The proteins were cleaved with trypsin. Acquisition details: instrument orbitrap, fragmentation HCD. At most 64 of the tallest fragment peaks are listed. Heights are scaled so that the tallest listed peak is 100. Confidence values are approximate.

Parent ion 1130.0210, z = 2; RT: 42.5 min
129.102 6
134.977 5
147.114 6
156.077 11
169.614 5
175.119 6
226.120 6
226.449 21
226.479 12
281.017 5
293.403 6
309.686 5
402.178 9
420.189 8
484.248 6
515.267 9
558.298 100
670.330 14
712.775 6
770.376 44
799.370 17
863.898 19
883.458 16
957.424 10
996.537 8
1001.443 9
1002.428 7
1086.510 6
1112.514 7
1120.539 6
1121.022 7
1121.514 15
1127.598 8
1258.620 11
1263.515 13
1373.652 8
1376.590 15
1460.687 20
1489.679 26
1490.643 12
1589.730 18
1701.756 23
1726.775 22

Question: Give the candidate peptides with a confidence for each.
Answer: {"GFQSIHESDMMLLPDPNTAR": "very likely, 90%"}

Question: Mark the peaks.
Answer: y1 (175.119); b4-H2O (402.178); b4 (420.189); b5-H2O (515.267); y5 (558.298); b6 (670.330); y7 (770.376); b7 (799.370); y15 2+ (863.898); y8 (883.458); y9 (996.537); b9 (1001.443); prec-H2O 2+ (1121.022); prec-NH3 2+ (1121.514); y10 (1127.598); y11 (1258.620); b11 (1263.515); y12 (1373.652); b12 (1376.590); y13 (1460.687); b13 (1489.679); y14 (1589.730); b15 (1701.756); y15 (1726.775)